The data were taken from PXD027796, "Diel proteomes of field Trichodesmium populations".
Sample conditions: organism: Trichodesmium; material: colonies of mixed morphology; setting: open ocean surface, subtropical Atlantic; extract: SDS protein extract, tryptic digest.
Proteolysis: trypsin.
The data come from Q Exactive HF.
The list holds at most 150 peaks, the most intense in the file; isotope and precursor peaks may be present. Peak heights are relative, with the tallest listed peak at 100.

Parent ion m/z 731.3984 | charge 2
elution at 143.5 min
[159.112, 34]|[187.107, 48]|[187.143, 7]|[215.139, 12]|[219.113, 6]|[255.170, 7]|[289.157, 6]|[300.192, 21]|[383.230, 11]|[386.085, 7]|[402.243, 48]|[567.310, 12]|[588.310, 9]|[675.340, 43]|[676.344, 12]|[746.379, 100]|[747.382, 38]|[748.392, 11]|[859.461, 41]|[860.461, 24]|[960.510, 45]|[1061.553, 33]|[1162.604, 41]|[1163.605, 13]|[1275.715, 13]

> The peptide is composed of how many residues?
15 amino acid residues.

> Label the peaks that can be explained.
289.16 y3 | 402.24 y4 | 588.31 y6 | 675.34 y7 | 746.38 y8 | 859.46 y9 | 960.51 y10 | 1061.55 y11 | 1162.60 y12 | 187.11 b2 | 300.19 b3 | 383.23 b4-H2O | 159.11 a2 | 187.14 int(LT-CO) | 215.14 int(LT) | 676.34 y7 M+1 | 747.38 y8 M+1 | 748.39 y8 M+2 | 860.46 y9 M+1 | 1163.61 y12 M+1

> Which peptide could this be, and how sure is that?
SVLTTTIASADLGGR
ID confidence: very strong, 99%
Competing matches: none found

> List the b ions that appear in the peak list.
b2 and b3.

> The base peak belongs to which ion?
m/z 746.379: y8, the last 8 residues (ASADLGGR), charge 1+.

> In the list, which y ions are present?
y3, y4, y6, y7, y8, y9, y10, y11 and y12.